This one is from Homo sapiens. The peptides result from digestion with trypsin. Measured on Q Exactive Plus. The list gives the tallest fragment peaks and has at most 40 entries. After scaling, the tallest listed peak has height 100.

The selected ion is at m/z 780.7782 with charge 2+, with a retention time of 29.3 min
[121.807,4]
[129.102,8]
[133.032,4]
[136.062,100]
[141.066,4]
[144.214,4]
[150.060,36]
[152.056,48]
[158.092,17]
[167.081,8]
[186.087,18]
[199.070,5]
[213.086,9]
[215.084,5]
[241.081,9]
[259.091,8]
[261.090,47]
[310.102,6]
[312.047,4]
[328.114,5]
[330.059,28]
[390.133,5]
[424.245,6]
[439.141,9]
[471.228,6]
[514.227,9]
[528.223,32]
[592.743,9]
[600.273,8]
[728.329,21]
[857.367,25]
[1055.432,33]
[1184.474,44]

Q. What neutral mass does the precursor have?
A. 1559.542 Da, calculated as (m/z − 1.00728) × 2.

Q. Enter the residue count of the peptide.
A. A total of 12 residues.

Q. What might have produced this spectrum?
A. NAEREQES(ph)EEEM
Probability correct: 0.99
Alternative assignments: none in contention

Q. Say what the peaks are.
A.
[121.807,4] unknown
[129.102,8] unknown
[133.032,4] unknown
[136.062,100] unknown
[141.066,4] unknown
[144.214,4] unknown
[150.060,36] y1
[152.056,48] unknown
[158.092,17] a2
[167.081,8] unknown
[186.087,18] b2
[199.070,5] unknown
[213.086,9] unknown
[215.084,5] unknown
[241.081,9] internal EE-18
[259.091,8] internal EE
[261.090,47] y2-18
[310.102,6] unknown
[312.047,4] unknown
[328.114,5] unknown
[330.059,28] unknown
[390.133,5] y3-18
[424.245,6] unknown
[439.141,9] unknown
[471.228,6] b4
[514.227,9] unknown
[528.223,32] b9-98(2+)
[592.743,9] b10-98(2+)
[600.273,8] b5
[728.329,21] b6
[857.367,25] b7
[1055.432,33] b9-98
[1184.474,44] b10-98

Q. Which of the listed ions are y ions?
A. y1.

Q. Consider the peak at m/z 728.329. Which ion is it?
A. m/z 728.329 is assigned as b6, that is, the first 6 residues (NAEREQ), charge 1+.